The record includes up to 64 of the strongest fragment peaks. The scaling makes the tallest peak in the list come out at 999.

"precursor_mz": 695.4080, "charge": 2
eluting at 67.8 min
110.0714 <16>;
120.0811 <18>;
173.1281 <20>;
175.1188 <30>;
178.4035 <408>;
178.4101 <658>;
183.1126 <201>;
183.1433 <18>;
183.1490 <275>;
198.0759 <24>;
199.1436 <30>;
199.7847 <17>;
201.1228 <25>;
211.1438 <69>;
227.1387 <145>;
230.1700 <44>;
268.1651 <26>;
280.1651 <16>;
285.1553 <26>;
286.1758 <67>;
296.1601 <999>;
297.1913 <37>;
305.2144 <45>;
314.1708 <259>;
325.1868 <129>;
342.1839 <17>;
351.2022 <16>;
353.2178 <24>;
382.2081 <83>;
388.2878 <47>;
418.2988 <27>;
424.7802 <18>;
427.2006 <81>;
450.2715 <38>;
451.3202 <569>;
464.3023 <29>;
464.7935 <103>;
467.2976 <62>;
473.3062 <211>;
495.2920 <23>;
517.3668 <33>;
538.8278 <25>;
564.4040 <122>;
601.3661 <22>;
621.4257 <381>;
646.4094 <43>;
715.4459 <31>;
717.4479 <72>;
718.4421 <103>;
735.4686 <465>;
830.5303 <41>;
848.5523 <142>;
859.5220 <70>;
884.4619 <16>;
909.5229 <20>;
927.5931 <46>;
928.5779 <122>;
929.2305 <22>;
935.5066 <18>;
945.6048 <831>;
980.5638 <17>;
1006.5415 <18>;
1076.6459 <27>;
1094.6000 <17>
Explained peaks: 451.3202 (y(1)), 564.4040 (y(2)), 621.4257 (y(3)), 735.4686 (y(4)), 848.5523 (y(5)), 424.7802 (y(5)++), 945.6048 (y(6)), 473.3062 (y(6)++), 1076.6459 (y(7)), 538.8278 (y(7)++), 227.1387 (b(2)), 314.1708 (b(3)), 718.4421 (y(4)-NH3), 928.5779 (y(6)-NH3), 464.7935 (y(6)-NH3++), 296.1601 (b(3)-H2O), 427.2006 (b(4)-H2O), 199.1436 (a(2)), 286.1758 (a(3)), 173.1281 (internal LS-CO), 183.1126 (internal LS-H2O), 183.1490 (internal PL-CO), 201.1228 (internal LS), 211.1438 (internal PL), 285.1553 (internal LNG), 325.1868 (internal PLN), 342.1839 (internal MPL), 382.2081 (internal PLNG), 495.2920 (internal PLNGL), 305.2144 (intact tag)
Peptide: [Acetyl]-ALSMPLNGLK[TMTpro]
Estimated confidence: almost certain
Next best: -
Matched intensity: 73%
Bonds covered: 8 of 9
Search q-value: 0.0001
Protein match: Chloride intracellular channel protein 4 (CLIC4, Q9Y696)
Order not fixed by the main ion series: A1-L2

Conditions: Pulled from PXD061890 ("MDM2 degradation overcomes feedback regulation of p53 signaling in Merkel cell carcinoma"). Source species: Homo sapiens. Enzymatic digestion was performed using trypsin. Run on Orbitrap Fusion Lumos, fragmented with HCD.